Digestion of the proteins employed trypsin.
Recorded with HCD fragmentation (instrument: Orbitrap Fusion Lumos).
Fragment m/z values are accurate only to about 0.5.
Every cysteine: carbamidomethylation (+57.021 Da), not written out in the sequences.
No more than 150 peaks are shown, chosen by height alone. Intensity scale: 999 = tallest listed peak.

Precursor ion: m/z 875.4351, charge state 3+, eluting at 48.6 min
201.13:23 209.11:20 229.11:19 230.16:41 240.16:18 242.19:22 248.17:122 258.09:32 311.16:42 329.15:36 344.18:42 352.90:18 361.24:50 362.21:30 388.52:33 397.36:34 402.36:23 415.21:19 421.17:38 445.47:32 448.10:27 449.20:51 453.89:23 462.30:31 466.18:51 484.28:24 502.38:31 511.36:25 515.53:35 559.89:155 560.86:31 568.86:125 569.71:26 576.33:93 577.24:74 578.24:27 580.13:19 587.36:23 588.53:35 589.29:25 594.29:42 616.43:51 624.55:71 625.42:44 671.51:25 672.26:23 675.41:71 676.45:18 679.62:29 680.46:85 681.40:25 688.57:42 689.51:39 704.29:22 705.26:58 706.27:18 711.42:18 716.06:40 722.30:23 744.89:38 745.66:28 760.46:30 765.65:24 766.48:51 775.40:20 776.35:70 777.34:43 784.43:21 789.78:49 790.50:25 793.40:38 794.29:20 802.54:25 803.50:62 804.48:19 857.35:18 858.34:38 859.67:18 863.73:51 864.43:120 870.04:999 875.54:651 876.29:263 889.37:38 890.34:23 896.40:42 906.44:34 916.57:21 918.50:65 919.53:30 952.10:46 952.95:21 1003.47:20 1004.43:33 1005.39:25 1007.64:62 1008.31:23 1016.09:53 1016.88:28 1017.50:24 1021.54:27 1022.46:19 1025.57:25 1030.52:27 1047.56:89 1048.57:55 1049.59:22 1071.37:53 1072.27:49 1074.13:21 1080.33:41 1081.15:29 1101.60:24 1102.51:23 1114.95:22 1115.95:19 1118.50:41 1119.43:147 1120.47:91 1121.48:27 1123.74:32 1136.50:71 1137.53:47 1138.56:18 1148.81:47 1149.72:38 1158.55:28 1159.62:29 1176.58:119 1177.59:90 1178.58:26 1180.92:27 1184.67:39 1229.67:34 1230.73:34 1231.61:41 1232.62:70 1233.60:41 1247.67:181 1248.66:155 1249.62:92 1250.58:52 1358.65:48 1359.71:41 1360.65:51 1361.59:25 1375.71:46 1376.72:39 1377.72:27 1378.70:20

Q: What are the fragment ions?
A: 248.17 y2, 361.24 y3, 462.30 y4, 576.33 y5, 675.41 y6, 803.50 y7, 918.50 y8, 1047.56 y9, 1176.58 y10, 1247.67 y11, 1375.71 y12, 258.09 b2, 329.15 b3, 466.18 b4, 594.29 b5, 722.30 b6, 793.40 b7, 906.44 b8, 1021.54 b9, 1136.50 b10, 568.86 b10++, 1158.55 y10-H2O, 311.16 b3-H2O, 704.29 b6-H2O, 1003.47 b9-H2O, 1118.50 b10-H2O, 1119.43 b10-NH3, 559.89 b10-H2O++, 680.46 b12-H2O++, 676.45 y6 isotope, 794.29 b7 isotope, 804.48 y7 isotope, 919.53 y8 isotope, 1022.46 b9 isotope, 1048.57 y9 isotope, 1120.47 b10-NH3 isotope, 1137.53 b10 isotope, 1177.59 y10 isotope, 1376.72 y12 isotope

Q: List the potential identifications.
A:
1) QEAHQQALDDLQAEEDKVNTLTK: 0.99